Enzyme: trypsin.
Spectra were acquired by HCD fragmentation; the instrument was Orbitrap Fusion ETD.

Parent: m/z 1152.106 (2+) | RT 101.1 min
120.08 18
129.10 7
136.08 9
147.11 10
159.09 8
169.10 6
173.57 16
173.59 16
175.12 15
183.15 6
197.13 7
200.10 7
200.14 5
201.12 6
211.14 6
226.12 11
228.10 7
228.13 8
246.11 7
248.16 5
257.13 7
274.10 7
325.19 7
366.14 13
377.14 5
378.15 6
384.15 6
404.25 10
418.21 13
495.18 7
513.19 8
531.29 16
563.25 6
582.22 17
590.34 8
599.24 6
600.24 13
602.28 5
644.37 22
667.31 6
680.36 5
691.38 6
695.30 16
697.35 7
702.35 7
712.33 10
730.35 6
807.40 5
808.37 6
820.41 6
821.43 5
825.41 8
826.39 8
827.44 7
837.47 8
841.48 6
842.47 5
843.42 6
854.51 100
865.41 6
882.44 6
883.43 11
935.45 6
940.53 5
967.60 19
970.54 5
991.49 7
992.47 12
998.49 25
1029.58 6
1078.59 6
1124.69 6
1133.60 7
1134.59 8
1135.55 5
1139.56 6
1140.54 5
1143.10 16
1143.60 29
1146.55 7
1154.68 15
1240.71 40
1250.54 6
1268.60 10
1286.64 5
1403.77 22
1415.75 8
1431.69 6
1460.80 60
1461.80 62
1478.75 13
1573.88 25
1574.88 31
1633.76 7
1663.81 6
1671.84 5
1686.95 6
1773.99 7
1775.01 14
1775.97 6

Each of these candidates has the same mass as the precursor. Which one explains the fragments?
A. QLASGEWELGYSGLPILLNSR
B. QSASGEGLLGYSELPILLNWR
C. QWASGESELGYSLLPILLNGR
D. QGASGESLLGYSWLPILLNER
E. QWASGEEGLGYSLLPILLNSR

Candidate D, QGASGESLLGYSWLPILLNER.

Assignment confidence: high
Peak annotations: 136.08 (imm(Y)), 159.09 (imm(W)), 175.12 (y1+), 183.15 (internal-LP-CO), 200.14 (internal-LN-CO), 201.12 (internal-SL), 211.14 (internal-LP), 228.13 (internal-LN), 257.13 (b3+), 274.10 (internal-SGE), 384.15 (b5-NH3+), 418.21 (y3+), 513.19 (b6-NH3+), 531.29 (y4+), 599.24 (b7-H2O+), 600.24 (b7-NH3+), 644.37 (y5+), 702.35 (a8+), 712.33 (b8-H2O+), 730.35 (b8+), 825.41 (b9-H2O+), 826.39 (b9-NH3+), 837.47 (y7-NH3+), 843.42 (b9+), 854.51 (y7+), 882.44 (b10-H2O+), 883.43 (b10-NH3+), 967.60 (y8+), 1143.10 (precursor-H2O++), 1143.60 (precursor-NH3++), 1240.71 (y10+), 1403.77 (y11+), 1431.69 (b14-H2O+), 1460.80 (y12+), 1461.80 (y12+ 13C), 1573.88 (y13+), 1574.88 (y13+ 13C), 1686.95 (y14+), 1773.99 (y15+)